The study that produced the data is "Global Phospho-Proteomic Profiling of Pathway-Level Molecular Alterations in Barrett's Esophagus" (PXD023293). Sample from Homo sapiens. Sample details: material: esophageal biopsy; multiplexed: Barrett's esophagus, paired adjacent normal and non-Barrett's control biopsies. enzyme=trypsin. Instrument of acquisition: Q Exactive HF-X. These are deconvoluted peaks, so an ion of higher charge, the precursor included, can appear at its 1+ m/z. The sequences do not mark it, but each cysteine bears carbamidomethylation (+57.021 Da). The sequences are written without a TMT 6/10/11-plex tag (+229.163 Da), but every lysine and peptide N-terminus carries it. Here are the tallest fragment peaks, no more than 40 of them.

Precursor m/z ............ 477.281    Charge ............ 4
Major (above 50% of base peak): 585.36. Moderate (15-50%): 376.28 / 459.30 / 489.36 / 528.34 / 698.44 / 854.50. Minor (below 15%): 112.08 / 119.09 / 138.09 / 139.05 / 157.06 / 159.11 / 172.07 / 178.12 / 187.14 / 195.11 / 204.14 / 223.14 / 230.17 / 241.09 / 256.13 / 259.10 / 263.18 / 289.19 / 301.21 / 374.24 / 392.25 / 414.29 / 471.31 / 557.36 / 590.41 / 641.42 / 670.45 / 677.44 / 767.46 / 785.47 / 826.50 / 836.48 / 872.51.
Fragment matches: 376.28 y1, 489.36 y2, 590.41 y3, 677.44 y4, 301.21 b1, 414.29 b2, 471.31 b3, 528.34 b4, 585.36 b5, 698.44 b6, 785.47 b7, 872.51 b8, 767.46 b7-H2O, 854.50 b8-H2O, 557.36 a5, 670.45 a6, 172.07 int(GGG), 259.10 int(GGGS), 230.17 tag ion
Proposed sequence: AIGGGLSSVGGGSSTIK, high
Mods: only the fixed ones
Neutral mass: 1905.095 Da